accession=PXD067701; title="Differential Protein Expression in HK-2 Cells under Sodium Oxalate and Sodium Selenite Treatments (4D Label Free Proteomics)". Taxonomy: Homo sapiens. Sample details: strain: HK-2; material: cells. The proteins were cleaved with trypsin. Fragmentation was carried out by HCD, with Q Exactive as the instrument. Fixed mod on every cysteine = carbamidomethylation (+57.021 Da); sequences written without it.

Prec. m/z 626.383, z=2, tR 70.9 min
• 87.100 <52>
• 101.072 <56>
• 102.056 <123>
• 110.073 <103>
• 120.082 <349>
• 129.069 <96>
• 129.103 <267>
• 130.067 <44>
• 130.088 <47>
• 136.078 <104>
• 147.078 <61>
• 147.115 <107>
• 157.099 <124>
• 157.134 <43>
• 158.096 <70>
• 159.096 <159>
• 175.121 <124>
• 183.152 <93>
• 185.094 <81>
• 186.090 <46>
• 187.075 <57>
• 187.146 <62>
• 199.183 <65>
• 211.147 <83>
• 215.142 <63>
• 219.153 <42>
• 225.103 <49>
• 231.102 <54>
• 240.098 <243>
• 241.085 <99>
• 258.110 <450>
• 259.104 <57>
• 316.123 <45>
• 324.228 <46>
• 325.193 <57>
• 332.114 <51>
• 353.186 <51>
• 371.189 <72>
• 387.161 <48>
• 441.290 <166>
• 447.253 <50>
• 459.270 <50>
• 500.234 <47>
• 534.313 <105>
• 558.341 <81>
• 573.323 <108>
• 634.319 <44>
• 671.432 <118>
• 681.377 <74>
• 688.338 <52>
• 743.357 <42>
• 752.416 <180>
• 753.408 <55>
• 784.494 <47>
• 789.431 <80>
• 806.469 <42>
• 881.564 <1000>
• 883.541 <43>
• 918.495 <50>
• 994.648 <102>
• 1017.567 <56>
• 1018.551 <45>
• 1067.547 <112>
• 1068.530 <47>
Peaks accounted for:
  175.12 y1
  459.27 y4
  558.34 y5
  671.43 y6
  881.56 y8
  441.29 y8^2+
  994.65 y9
  258.11 b2
  371.19 b3
  158.10 y1-NH3
  240.10 b2-H2O
  241.09 b2-NH3
  353.19 b3-H2O
  102.06 a1
  129.10 GV-CO internal
  157.10 GV internal
  183.15 IP-CO internal
  186.09 QG internal
  211.15 IP internal
  324.23 IPL internal
  101.07 Imm-Q
Best candidate: EQIPLLVQGVR (confidence 99%)
Monoisotopic mass: 1250.7347 Da | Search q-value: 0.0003 | Neutral mass: 1250.751 Da | Termini: one end was not made by the enzyme | Order not shown by the fragments: E1-Q2, P4-L5, Q8-V10